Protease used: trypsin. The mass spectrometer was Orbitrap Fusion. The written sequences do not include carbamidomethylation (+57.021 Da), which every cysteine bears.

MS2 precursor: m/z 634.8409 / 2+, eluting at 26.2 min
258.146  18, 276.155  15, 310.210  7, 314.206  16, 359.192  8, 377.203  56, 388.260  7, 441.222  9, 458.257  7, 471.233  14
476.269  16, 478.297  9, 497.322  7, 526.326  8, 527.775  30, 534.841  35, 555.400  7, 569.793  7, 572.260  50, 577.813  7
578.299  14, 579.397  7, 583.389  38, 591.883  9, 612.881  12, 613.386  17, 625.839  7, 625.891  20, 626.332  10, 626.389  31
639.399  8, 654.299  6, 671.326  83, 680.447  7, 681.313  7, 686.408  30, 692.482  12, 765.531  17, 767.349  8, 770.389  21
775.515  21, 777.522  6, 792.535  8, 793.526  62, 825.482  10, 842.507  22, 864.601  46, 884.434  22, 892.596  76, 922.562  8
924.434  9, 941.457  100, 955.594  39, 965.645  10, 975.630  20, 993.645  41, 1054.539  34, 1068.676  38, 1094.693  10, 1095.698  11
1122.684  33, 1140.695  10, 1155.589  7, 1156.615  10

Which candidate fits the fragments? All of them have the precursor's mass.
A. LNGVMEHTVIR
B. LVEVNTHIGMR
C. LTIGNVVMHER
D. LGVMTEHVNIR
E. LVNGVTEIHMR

It's C: LTIGNVVMHER. The b and y ion matches total 2 for A, 3 for B, 11 for C, 2 for D and 2 for E.

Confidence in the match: secure
Ions assigned:
b3-H2O: 310.210
y3: 441.222
y8^2: 471.233
y9^2: 527.775
y10-NH3^2: 569.793
y4: 572.260
y10^2: 578.299
parent-H2O^2: 625.839
parent-NH3^2: 626.332
y5-NH3: 654.299
y5: 671.326
y6: 770.389
y7: 884.434
y8-NH3: 924.434
y8: 941.457
y9: 1054.539
y10: 1155.589
Likely co-fragmented peptide: SIIIRPIVTEK (2+), giving y2 276.155, b3 314.206, y3 377.203, y4 476.269, b5 583.389, b6 680.447, y6 686.408, b7 793.526, y7 842.507, b8 892.596, y8 955.594, b9 993.645, y9 1068.676, b10 1122.684